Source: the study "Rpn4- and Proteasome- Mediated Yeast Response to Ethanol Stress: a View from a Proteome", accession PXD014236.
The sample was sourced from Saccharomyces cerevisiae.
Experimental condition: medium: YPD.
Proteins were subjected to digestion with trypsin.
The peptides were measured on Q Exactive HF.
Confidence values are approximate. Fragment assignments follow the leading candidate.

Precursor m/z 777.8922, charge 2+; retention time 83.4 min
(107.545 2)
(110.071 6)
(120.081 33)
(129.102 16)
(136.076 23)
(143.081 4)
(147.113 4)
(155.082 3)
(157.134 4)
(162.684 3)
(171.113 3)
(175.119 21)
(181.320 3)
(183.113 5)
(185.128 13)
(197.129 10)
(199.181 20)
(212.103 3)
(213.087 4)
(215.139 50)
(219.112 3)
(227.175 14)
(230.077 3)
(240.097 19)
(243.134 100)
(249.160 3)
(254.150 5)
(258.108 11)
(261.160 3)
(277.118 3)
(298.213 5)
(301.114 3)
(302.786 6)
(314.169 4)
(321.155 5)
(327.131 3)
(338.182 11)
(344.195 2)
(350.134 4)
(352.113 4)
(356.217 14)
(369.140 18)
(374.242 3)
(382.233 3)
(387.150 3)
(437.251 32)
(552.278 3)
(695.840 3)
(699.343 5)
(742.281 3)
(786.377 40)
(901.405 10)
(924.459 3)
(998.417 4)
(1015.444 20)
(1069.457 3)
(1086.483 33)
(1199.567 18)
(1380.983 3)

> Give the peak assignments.
175.119: y(1) +R
338.182: y(2) +Y
437.251: y(3) +V
552.278: y(4) +D
699.343: y(5) +F
786.377: y(6) +S
901.405: y(7) +D
1015.444: y(8) +N
1086.483: y(9) +A
1199.567: y(10) +L
243.134: b(2) +LE
356.217: b(3) +I
321.155: y(2)-NH3
998.417: y(8)-NH3
1069.457: y(9)-NH3
215.139: a(2)
157.134: int LA-CO
185.128: int LA
199.181: int IL-CO
227.175: int IL
230.077: int ND
298.213: int ILA
301.114: int AND
350.134: int DSF
120.081: imm F
136.076: imm Y

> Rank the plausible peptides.
LEILANDSFDVYR
Match probability: 99%
Next best: n/a

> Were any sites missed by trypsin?
None.

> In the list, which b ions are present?
b2 and b3.